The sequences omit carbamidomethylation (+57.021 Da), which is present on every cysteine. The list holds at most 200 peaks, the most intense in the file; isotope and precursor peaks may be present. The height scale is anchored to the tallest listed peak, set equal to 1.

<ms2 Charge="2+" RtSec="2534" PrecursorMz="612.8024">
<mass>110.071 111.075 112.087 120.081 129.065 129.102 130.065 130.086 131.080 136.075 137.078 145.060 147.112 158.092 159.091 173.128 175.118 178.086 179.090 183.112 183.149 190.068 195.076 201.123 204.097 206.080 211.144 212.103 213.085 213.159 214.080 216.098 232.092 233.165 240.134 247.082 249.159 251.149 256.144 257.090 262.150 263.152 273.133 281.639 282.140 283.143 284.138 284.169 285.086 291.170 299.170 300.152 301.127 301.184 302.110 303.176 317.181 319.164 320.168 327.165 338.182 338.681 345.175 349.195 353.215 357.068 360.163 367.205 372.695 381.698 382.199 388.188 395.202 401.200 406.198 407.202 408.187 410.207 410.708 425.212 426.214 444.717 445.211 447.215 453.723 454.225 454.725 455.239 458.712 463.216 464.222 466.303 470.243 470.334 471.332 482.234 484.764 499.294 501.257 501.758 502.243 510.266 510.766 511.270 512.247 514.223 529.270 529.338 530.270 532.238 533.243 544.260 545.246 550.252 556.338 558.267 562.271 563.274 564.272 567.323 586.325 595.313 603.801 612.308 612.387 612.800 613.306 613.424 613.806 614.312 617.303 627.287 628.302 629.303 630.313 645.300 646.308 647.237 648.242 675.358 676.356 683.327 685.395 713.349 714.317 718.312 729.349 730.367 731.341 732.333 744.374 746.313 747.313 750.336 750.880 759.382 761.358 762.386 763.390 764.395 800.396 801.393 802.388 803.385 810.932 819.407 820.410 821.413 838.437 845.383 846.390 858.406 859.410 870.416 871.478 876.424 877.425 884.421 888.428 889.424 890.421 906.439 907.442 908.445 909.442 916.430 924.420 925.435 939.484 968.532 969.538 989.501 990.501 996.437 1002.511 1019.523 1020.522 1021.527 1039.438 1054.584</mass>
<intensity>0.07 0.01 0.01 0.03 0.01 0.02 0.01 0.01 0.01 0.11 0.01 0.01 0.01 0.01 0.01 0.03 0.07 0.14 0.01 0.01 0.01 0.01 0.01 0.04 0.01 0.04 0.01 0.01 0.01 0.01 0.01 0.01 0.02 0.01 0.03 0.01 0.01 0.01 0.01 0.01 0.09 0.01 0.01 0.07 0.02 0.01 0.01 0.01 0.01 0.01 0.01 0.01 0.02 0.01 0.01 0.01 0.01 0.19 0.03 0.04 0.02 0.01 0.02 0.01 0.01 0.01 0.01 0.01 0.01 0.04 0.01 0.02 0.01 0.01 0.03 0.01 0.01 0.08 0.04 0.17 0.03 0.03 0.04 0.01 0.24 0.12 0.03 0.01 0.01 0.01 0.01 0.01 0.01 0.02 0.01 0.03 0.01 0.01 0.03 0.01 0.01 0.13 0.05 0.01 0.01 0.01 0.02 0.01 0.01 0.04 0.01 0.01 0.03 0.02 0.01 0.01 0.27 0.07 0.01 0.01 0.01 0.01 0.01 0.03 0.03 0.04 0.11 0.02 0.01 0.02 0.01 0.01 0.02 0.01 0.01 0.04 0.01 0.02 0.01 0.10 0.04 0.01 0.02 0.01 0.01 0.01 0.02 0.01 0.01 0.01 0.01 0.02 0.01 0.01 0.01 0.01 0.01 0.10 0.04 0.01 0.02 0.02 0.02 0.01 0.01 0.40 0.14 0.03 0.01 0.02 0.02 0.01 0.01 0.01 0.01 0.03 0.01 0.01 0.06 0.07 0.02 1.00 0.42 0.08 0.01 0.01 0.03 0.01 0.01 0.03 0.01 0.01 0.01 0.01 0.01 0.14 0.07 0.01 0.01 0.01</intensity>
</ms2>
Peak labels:
110.071 H immonium
111.075 H immonium M+1
112.087 R-17 immonium
136.075 Y immonium
137.078 Y immonium M+1
145.060 int SG
158.092 y1-17
173.128 int IS-28
175.118 y1
178.086 a1
179.090 a1 M+1
183.112 int IS-18
201.123 int IS
206.080 b1
214.080 int SGS-18
232.092 int SGS
251.149 int IH
262.150 y2
263.152 y2 M+1
273.133 int HY-28
291.170 a2
301.127 int HY
319.164 b2
320.168 b2 M+1
338.182 y5^2
338.681 y5^2 M+1
345.175 int ISGS
372.695 y6-18^2
381.698 y6^2
382.199 y6^2 M+1
388.188 b3-18
395.202 int GSIH
401.200 y7-18^2
406.198 b3
407.202 y3-18
408.187 y3-17
410.207 y7^2
410.708 y7^2 M+1
425.212 y3
426.214 y3 M+1
444.717 y8-18^2
445.211 b4-18
453.723 y8^2
454.225 y8^2 M+1
454.725 y8^2 M+2
463.216 b4
482.234 b8^2
501.257 y9-18^2
501.758 y9-18^2 M+1
510.266 y9^2
510.766 y9^2 M+1
511.270 y9^2 M+2
532.238 b5-18
533.243 b5-18 M+1
544.260 y4-18
545.246 y4-17
550.252 b5
562.271 y4
563.274 y4 M+1
564.272 y4 M+2
603.801 precursor-18^2
612.800 precursor^2
675.358 y5
676.356 y5 M+1
744.374 y6-18
762.386 y6
763.390 y6 M+1
764.395 y6 M+2
800.396 b7
801.393 y7-18
819.407 y7
820.410 y7 M+1
821.413 y7 M+2
888.428 y8-18
906.439 y8
907.442 y8 M+1
908.445 y8 M+2
909.442 y8 M+3
1019.523 y9
1020.522 y9 M+1
1021.527 y9 M+2
Best hit: [Acetyl]-YISGSIHYSR - very strong
Modifications: acetylation on the N-terminus | Protein: Beta-galactosidase (GLB1, P16278) | Residues: 50-59 | Species: Homo sapiens | Observed mass: 1223.590 Da | Residues the ladder does not order: none

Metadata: The sample material stems from Homo sapiens. Digestion of the proteins employed trypsin. Fragmentation mode: HCD.